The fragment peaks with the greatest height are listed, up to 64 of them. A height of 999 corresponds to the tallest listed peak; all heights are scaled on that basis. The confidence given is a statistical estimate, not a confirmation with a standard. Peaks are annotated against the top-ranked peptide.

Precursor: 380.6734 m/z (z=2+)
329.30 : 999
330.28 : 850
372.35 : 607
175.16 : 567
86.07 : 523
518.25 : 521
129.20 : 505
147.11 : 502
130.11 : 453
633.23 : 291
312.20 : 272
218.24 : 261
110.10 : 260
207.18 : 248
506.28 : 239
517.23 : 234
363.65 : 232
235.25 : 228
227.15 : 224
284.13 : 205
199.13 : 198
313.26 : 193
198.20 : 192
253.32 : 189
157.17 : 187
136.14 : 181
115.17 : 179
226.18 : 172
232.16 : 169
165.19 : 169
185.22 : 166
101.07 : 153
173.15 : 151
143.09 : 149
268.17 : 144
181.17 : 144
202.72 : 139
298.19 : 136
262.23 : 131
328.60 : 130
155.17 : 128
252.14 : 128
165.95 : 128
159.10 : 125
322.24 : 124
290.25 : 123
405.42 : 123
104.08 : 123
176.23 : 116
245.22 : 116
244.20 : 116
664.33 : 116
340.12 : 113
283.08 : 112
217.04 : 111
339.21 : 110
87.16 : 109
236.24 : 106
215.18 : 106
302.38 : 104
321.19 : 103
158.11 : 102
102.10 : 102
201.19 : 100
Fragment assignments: {"y1": 175.16, "y2": 232.16, "y3": 329.30, "y5": 517.23, "b2": 244.20, "y1-18": 157.17, "b2-18": 226.18, "b2-17": 227.15, "b3-18": 283.08, "b3-17": 284.13, "a1": 101.07, "imm M": 104.08}
Top hit: QDGMPGR
Confidence: 0.95
Modified residues: none; Formula: C29H49N11O11S; Backbone bonds with an ion: 4 of 6; Protein match: Poly [ADP-ribose] polymerase 2 (PARP2, Q9UGN5); Protein positions: 66-72; Organism: Homo sapiens

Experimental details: The study's record names Homo sapiens and Human coronavirus OC43. Experimental condition: strain: HEK293; material: cells. Peptides were generated by digestion with trypsin. Acquisition: HCD on Orbitrap Fusion Lumos. Fragments were measured at unit resolution, so match them within 0.5 m/z.